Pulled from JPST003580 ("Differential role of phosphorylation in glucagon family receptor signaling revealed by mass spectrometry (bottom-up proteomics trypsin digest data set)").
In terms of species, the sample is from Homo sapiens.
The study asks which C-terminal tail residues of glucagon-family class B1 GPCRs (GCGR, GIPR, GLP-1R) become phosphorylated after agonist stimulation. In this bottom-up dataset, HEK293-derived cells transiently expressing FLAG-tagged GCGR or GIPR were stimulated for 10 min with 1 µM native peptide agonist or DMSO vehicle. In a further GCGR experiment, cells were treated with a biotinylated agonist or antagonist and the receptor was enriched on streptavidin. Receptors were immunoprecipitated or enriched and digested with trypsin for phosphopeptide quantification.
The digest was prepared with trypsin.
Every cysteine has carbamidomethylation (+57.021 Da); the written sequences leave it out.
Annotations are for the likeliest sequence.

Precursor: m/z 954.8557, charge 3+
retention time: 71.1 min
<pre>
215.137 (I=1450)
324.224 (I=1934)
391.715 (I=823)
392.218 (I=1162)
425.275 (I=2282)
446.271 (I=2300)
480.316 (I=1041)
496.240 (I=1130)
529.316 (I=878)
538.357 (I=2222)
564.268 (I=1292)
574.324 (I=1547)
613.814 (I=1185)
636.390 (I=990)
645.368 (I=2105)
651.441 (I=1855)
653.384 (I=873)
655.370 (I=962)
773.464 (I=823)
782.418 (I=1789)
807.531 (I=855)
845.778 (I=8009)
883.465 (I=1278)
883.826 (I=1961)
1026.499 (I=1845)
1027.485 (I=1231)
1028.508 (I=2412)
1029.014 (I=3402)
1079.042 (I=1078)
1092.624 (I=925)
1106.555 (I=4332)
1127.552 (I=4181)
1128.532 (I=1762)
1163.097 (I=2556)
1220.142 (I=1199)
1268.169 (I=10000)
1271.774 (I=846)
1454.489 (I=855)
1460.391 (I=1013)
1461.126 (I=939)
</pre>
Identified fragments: [(446.271, "y4+"), (574.324, "y5+ +Q"), (645.368, "y6+ +A"), (782.418, "y7+ +H"), (391.715, "y7++"), (1026.499, "y9+ +DE"), (1127.552, "y10+ +T"), (564.268, "y10++"), (613.814, "y11++ +V"), (1028.508, "y18++"), (1106.555, "y20++ +GV"), (1163.097, "y21++ +L"), (1268.169, "y23++ +PL"), (845.778, "y23+++"), (215.137, "b2+ +TL"), (425.275, "b4+ +IP"), (538.357, "b5+ +L"), (651.441, "b6+ +L"), (807.531, "b8+ +GV"), (1271.774, "b12+"), (636.390, "b12++"), (324.224, "int(LIP)"), (480.316, "int(PLLGV)"), (1029.014, "y18++ isotope")]
Best match: TLIPLLGVHEVVFAFVTDEHAQGTLR
Match probability: 0.99
Other contenders: none close
Calculated mass: 2861.5440 Da
Intensity explained: 77%
Cleavages seen: 14 of 25
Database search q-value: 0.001
Source protein: Glucagon receptor (GCGR, P47871)
Taxon: Homo sapiens
Precursor neutral mass: 2861.545 Da